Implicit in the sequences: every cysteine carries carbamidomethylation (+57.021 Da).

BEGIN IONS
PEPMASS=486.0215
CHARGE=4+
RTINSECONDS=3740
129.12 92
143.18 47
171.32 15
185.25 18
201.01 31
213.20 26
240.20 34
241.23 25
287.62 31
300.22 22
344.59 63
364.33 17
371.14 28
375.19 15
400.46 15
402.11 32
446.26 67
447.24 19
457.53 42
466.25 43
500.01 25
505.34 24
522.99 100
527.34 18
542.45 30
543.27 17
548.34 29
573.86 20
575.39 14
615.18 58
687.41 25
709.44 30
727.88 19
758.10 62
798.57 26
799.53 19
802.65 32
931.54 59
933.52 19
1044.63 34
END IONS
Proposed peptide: VAEKPSDAVIEDIKASLR (firm)
Modified residues: none; Matched intensity: 42%; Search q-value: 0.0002; Protein: ATP synthase subunit delta (atpH, A9W2R4); Position in protein: 123-140; Neutral mass: 1940.057 Da; Order not shown by the fragments: V1-E3, K4-D7, S16-R18
Interpreted peaks: 375.19 y3, 446.26 y4, 287.62 y5^2, 687.41 y6, 802.65 y7, 931.54 y8, 466.25 y8^2, 1044.63 y9, 522.99 y9^2, 548.34 y15^3, 300.22 b3, 364.33 b7^2, 798.57 b8, 143.18 a2, 447.24 y4 M+1

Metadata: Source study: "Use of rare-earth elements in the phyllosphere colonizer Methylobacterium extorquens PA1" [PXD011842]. Origin (species): Methylorubrum extorquens PA1. The sample: strain: PA1; material: bacterial cells. The protease used was trypsin. Acquired on Orbitrap Fusion with HCD. Fragments were measured at unit resolution, so match them within 0.5 m/z.